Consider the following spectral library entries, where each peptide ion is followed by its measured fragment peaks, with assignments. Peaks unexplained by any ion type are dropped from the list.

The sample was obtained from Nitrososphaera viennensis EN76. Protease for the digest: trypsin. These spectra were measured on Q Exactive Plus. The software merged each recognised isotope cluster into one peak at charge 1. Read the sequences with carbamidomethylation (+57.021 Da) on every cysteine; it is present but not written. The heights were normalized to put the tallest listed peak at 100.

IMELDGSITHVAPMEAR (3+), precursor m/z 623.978
1) 175.118; 11 "y1"
2) 197.128; 7 "internal IT-18"
3) 201.124; 1 "internal SI"
4) 209.138; 1 "internal HV-28"
5) 211.120; 1 "internal TH-28"
6) 215.139; 8 "internal IT"
7) 217.137; 100 "a2"
8) 225.123; 1 "internal EL-18"
9) 233.095; 7 "internal ME-28"
10) 237.135; 1 "internal HV"
11) 239.115; 4 "internal TH"
12) 243.133; 2 "internal EL"
13) 245.132; 31 "b2"
14) 246.156; 25 "y2"
15) 261.090; 14 "internal ME"
16) 338.181; 1 "internal THV"
17) 374.174; 16 "b3"
18) 455.732; 3 "y8^2"
19) 487.261; 1 "b4"
20) 506.251; 4 "y9^2"
21) 603.292; 37 "y5"
22) 674.329; 69 "y6"
23) 739.874; 1 "y14-18^2"
24) 773.396; 35 "y7"
25) 804.389; 3 "y15-18^2"
26) 878.916; 6 "y16^2"
27) 910.458; 25 "y8"
28) 1011.504; 30 "y9"
29) 1124.587; 4 "y10"
30) 1268.645; 15 "y12"
31) 1383.668; 2 "y13"
32) 1496.755; 18 "y14"
33) 1625.792; 26 "y15"
Conf.: high, 99%

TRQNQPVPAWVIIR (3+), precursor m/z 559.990
1) 159.092; 6 "Imm-W"
2) 175.119; 5 "y1"
3) 250.633; 1 "b4^2"
4) 314.662; 9 "b5^2"
5) 355.176; 3 "internal PAW"
6) 454.244; 4 "internal VPAW"
7) 500.258; 3 "b4"
8) 500.359; 2 "y4"
9) 567.331; 3 "internal PAWVI"
10) 600.318; 3 "a5"
11) 611.288; 1 "b5-17"
12) 628.317; 38 "b5"
13) 686.443; 10 "y5"
14) 757.469; 4 "y6"
15) 796.441; 5 "a7"
16) 824.433; 5 "b7"
17) 854.526; 100 "y7"
Conf.: high, 99%

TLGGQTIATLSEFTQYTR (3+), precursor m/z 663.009
1) 158.093; 2 "y1-17"
2) 173.092; 4 "internal AT"
3) 175.119; 14 "y1"
4) 187.144; 100 "a2"
5) 189.087; 4 "internal SE-28"
6) 199.072; 3 "internal SE-18"
7) 215.139; 25 "b2"
8) 217.082; 8 "internal SE"
9) 221.130; 2 "internal FT-28"
10) 230.114; 4 "internal QT"
11) 249.122; 2 "internal FT"
12) 276.167; 9 "y2"
13) 344.156; 3 "internal GGQT"
14) 422.204; 5 "y3-17"
15) 439.229; 32 "y3"
16) 457.241; 12 "b5"
17) 540.277; 15 "b6-18"
18) 558.289; 8 "b6"
19) 567.287; 25 "y4"
20) 653.361; 6 "b7-18"
21) 668.337; 52 "y5"
22) 671.368; 5 "b7"
23) 724.403; 12 "b8-18"
24) 815.403; 76 "y6"
25) 825.444; 12 "b9-18"
26) 944.451; 28 "y7"
27) 1013.464; 4 "y8-18"
28) 1031.479; 80 "y8"
29) 1144.575; 10 "y9"
30) 1245.611; 9 "y10"
31) 1316.652; 13 "y11"
Conf.: high, 99%